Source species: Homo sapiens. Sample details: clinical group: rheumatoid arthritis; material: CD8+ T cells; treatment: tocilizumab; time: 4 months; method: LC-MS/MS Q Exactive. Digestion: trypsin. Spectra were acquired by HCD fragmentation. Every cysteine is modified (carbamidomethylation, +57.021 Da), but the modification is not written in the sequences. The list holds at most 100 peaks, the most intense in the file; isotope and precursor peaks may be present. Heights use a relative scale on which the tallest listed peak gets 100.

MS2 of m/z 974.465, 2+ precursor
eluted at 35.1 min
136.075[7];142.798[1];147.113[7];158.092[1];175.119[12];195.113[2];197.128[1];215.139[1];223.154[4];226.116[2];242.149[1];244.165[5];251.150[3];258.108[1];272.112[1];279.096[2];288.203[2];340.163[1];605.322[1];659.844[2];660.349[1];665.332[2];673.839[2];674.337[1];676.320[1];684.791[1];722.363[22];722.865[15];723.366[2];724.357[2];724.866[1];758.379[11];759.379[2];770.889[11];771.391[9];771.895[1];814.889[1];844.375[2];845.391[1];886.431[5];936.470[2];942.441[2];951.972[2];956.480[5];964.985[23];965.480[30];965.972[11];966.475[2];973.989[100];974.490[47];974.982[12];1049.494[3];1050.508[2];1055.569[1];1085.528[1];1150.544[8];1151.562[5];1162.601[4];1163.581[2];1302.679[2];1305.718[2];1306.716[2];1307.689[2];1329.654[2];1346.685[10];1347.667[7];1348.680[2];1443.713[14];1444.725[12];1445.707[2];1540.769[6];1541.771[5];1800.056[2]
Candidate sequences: {"YDQPPPVTYQPQQTER via the M+1 peak": "probable"}
Modified residues: none | Elemental formula: C86H127N23O29 | Calculated monoisotopic mass: 1945.9170 Da | Explained intensity: 33% | Cleavages seen: 9 of 15 | Order not fixed by the main ion series: Y1-D2, P6-V7, P11-E15
Annotation: y1 = 175.119; y6 = 758.379; y7 = 886.431; y8 = 1049.494; y9 = 1150.544; y11++ = 673.839; y12 = 1443.713; y12++ = 722.363; y13 = 1540.769; y13++ = 770.889; b2 = 279.096; y1-NH3 = 158.092; y11-NH3 = 1329.654; y11-NH3++ = 665.332; int(PP) = 195.113; int(PV) = 197.128; int(QP) = 226.116; imm(Y) = 136.075; y11++ 13C = 674.337; y12++ 13C = 722.865; y12++ 13C2 = 723.366; y6 13C = 759.379; y13++ 13C = 771.391; y13++ 13C2 = 771.895; y12 13C = 1444.725; y13 13C = 1541.771